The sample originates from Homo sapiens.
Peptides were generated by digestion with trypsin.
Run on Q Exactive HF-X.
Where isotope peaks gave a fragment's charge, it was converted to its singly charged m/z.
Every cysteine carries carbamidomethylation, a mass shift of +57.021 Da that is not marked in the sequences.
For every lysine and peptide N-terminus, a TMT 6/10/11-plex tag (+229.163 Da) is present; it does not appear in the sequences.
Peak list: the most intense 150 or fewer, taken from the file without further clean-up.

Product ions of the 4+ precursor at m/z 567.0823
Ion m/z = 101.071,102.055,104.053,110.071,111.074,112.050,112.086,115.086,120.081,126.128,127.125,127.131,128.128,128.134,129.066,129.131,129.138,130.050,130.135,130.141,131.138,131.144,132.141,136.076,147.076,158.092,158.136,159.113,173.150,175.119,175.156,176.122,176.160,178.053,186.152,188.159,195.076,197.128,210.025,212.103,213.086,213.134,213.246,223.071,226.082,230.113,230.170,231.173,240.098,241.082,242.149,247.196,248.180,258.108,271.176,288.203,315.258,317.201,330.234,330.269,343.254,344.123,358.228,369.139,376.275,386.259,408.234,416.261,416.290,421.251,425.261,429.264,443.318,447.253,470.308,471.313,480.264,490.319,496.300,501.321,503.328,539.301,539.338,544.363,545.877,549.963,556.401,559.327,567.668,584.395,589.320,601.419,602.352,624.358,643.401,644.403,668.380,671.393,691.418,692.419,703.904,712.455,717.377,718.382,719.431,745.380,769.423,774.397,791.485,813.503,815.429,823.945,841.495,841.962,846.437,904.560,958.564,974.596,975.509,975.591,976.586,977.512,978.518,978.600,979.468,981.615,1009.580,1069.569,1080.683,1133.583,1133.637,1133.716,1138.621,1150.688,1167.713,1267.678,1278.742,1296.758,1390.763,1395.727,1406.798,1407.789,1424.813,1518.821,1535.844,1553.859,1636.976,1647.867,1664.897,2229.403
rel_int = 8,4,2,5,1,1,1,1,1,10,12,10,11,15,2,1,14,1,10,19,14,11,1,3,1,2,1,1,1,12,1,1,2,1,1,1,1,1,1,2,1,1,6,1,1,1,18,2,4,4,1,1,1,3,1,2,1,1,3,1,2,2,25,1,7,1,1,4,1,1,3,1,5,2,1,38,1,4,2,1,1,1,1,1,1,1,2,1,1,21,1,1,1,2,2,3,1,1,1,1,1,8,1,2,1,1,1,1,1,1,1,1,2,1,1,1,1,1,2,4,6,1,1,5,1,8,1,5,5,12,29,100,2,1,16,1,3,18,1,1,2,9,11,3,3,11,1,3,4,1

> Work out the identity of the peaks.
y1 +R at 175.119; y2 +L at 288.203; y3 +H at 425.261; y3(2+) at 213.134; y4 +A at 496.300; y5 +Q at 624.358; y6 +K at 981.615; y7 +V at 1080.683; y8 +S at 1167.713; y9 +E at 1296.758; y10 +Q at 1424.813; y11 +E at 1553.859; b1 +Q at 358.228; b2 +L at 471.313; b3 +L at 584.395; b4 +Q at 712.455; b5 +E at 841.495; y1-NH3 at 158.092; y2-NH3 at 271.176; y3-NH3 at 408.234; y8-NH3 at 1150.688; y9-H2O at 1278.742; y10-H2O at 1406.798; y10-NH3 at 1407.789; y10-H2O(2+) at 703.904; y11-H2O at 1535.844; y12-NH3 at 1664.897; b9-NH3 at 1267.678; a1 at 330.234; a2 at 443.318; a3 at 556.401; a5 at 813.503; internal QE-CO at 230.113; internal QE-H2O at 240.098; internal LQ at 242.149; internal QE at 258.108; internal SVK at 544.363; imm(Q) at 101.071; imm(E) at 102.055; imm(H) at 110.071; imm(R-NH3) at 112.086; tag ion at 230.170; reporter ion at 126.128; reporter ion at 127.125; reporter ion at 127.131; reporter ion at 128.128; reporter ion at 128.134; reporter ion at 129.131; reporter ion at 129.138; reporter ion at 130.135; reporter ion at 130.141; reporter ion at 131.138; reporter ion at 131.144; imm(H) iso1 at 111.074; reporter ion iso1 at 132.141; y1 iso1 at 176.122; tag ion iso1 at 231.173

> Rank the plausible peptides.
QLLQEQESVKQAHLR
Match confidence: 99%

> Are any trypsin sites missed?
missed=1; after K10.